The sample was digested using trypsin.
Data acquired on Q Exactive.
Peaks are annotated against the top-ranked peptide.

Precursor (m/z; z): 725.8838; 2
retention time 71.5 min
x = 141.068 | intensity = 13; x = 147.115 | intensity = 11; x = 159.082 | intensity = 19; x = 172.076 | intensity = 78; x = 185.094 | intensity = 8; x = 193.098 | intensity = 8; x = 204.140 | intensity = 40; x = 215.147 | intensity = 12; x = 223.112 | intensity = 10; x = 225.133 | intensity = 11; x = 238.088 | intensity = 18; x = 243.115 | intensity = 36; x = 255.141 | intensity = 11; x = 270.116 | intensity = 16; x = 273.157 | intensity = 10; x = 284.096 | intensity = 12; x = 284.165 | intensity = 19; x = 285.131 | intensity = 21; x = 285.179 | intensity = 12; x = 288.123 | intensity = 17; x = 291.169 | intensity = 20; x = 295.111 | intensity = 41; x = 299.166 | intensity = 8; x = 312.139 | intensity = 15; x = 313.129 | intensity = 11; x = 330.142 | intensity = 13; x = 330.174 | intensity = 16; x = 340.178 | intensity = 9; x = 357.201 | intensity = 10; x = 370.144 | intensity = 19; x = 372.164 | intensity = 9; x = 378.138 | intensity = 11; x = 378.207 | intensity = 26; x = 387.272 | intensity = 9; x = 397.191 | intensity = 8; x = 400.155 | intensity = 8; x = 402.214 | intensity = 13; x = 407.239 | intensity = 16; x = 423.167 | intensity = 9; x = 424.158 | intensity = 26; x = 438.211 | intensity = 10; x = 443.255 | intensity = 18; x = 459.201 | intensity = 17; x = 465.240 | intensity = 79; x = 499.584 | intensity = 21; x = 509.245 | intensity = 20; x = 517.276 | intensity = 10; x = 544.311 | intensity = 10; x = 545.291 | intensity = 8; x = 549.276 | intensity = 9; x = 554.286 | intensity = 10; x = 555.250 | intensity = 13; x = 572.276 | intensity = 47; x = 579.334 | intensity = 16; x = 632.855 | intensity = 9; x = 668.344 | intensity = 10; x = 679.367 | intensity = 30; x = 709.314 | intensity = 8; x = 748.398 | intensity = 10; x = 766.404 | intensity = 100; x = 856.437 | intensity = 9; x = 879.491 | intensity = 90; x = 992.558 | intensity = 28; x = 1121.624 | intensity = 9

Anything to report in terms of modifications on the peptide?
The answer is no.

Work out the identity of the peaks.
{"766.404": "y8", "879.491": "y9", "465.240": "y5", "172.076": "b2", "572.276": "b6", "204.140": "y2", "243.115": "b3", "679.367": "y7", "992.558": "y10", "378.207": "y4", "291.169": "y3", "159.082": "AS internal", "443.255": "SEIL internal", "459.201": "b5", "288.123": "ASE internal", "330.174": "SEI internal", "270.116": "ASE-H2O internal", "312.139": "b4-H2O", "141.068": "AS-H2O internal", "330.142": "b4", "555.250": "b6-NH3", "313.129": "b4-NH3", "147.115": "y1", "748.398": "y8-H2O", "273.157": "y3-H2O", "554.286": "b6-H2O", "668.344": "b7-NH3", "856.437": "b9-NH3", "340.178": "y7++", "1121.624": "y11"}

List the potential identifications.
GNASEILSTLSSSGK
Conf.: confident

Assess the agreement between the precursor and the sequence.
The theoretical m/z is 725.8728, which gives an error of +15.1 ppm.

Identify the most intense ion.
m/z 766.404 represents y8, namely the last 8 residues (STLSSSGK), charge 1+.

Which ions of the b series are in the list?
b2, b3, b4, b5 and b6.